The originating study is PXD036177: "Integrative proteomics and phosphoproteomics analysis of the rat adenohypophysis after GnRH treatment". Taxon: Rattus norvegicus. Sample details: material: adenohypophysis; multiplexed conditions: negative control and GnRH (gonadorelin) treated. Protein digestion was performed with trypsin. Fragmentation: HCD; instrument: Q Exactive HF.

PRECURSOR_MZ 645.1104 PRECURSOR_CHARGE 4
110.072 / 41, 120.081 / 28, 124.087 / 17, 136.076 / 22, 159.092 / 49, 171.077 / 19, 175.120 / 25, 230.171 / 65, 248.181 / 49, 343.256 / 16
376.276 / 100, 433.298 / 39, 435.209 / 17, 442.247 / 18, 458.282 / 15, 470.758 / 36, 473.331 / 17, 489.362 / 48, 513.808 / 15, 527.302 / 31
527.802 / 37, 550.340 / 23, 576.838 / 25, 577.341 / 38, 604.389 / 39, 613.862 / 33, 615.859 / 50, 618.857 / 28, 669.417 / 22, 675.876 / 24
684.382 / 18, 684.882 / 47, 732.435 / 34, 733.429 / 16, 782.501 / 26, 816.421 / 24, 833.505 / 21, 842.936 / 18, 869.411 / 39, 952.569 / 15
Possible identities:
1) [+229.1629]-K[+229.1629]DIHFMPC[+57.0215]SGLTGAN[+0.9840]LK[+229.1629] - strong
2) [+229.1629]-K[+229.1629]DIHFMPC[+57.0215]SGLTGAN[+0.9840]IK[+229.1629] - very weak
Mods: a TMT 6/10/11-plex tag on the N-terminus, a TMT 6/10/11-plex tag on K1, carbamidomethylation on C8, deamidation on N15 and a TMT 6/10/11-plex tag on K17
Bond coverage: 7 of 16
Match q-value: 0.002
Measured neutral mass: 2576.412 Da
What each peak is under the best match: y1+ = 376.276, whole tag = 230.171, b6++ = 615.859, y2+ = 489.362, immonium H = 110.072, y3+ = 604.389, immonium F = 120.081, b10++ = 816.421, b5++ = 550.340, y6+ = 833.505